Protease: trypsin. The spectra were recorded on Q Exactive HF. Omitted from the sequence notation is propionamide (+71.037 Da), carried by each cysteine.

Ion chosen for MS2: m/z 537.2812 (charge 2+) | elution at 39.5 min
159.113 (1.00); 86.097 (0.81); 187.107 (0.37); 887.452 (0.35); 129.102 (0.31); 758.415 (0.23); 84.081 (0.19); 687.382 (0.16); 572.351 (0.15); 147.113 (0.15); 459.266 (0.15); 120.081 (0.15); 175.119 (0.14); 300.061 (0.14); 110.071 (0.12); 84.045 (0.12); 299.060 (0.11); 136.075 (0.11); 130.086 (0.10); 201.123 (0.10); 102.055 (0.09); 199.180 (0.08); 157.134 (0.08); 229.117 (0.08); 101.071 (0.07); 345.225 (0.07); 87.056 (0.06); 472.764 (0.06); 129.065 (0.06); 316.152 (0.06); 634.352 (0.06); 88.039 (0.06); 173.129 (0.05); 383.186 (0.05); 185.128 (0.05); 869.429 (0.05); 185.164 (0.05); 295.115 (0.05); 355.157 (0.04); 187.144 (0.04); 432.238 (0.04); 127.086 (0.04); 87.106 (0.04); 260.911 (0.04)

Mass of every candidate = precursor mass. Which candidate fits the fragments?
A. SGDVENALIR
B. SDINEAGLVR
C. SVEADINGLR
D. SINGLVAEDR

The answer is SVEADINGLR, option C. In terms of matched b and y ions, the counts are 1 for A, 3 for B, 9 for C and 2 for D.

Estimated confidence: 99%
Annotation: 159.113 -> a2+ | 86.097 -> immonium L/I | 187.107 -> b2+ | 887.452 -> y8+ | 758.415 -> y7+ | 687.382 -> y6+ | 572.351 -> y5+ | 459.266 -> y4+ | 175.119 -> y1+ | 84.045 -> immonium E-H2O | 201.123 -> int(VE-CO) | 102.055 -> immonium E | 229.117 -> int(VE) | 345.225 -> y3+ | 87.056 -> immonium N | 316.152 -> b3+ | 88.039 -> immonium D